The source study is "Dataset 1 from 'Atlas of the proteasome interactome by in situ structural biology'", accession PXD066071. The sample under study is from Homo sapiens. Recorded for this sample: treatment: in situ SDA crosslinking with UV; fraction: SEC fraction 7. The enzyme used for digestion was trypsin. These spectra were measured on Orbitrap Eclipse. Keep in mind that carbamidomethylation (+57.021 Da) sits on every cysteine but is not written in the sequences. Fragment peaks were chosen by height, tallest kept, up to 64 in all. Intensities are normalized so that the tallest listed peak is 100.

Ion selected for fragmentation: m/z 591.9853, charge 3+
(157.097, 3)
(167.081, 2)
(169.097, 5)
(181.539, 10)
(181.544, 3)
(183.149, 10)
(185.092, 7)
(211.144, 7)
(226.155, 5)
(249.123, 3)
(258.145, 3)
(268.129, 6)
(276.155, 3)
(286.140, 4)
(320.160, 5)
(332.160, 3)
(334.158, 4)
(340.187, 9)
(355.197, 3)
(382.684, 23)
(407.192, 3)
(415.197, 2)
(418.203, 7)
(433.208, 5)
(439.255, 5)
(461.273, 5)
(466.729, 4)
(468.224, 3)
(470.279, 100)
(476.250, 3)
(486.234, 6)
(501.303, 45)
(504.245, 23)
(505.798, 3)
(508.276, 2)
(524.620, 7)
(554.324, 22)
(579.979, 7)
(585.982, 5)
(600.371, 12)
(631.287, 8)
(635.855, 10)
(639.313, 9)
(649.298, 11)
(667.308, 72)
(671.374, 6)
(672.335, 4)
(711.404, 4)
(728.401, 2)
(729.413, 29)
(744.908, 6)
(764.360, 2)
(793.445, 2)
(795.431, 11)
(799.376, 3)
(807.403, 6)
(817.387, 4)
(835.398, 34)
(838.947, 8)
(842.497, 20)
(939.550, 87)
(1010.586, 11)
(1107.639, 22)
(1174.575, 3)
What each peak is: y_8++ at 470.28 | y_8 at 939.55 | b_6 at 667.31 | y_4 at 501.30 | b_8 at 835.40 | y_6 at 729.41 | b_5 at 504.25 | y_10 at 1107.64 | y_10++ at 554.32 | y_7 at 842.50 | y_5 at 600.37 | b_6-H2O at 649.30 | y_9 at 1010.59 | y_14++ at 795.43 | PL-CO internal at 183.15 | y_11++ at 635.86 | PLE internal at 340.19 | a_6 at 639.31 | y_15++ at 838.95 | PL internal at 211.14 | b_2 at 185.09 | y_13++ at 744.91 | b_3-H2O at 268.13 | a_8 at 807.40 | y_12++ at 671.37 | b_5-H2O at 486.23 | p-H2O+++ at 585.98 | PK internal at 226.16 | PA internal at 169.10 | y_8-H2O++ at 461.27 | TFA internal at 320.16 | PLEV internal at 439.26 | b_4 at 433.21 | b_3 at 286.14 | y_6-H2O at 711.40 | b_8-H2O at 817.39 | a_2 at 157.10 | b_11 at 1174.58 | PKE internal at 355.20 | y_2 at 276.16 | a_5 at 476.25 | AYP internal at 332.16 | y_9++ at 505.80 | STFA internal at 407.19 | a_3 at 258.15 | TF internal at 249.12 | b_4-H2O at 415.20 | b_7 at 764.36 | PAPLE internal at 508.28 | b_2-H2O at 167.08
Putative IDs:
* PSTFAYPAPLEVPKEK, high
Modifications: none
Formula: C84H128N18O24
Calculated monoisotopic mass: 1772.9349 Da
Error: -0.5 ppm
Intensity explained: 89%
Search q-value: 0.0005
Source protein: 26S proteasome non-ATPase regulatory subunit 1 (PSMD1, Q99460)
Position in protein: 808-823
Neutral mass: 1772.934 Da
Stretches of unproven order: P13-K14, E15-K16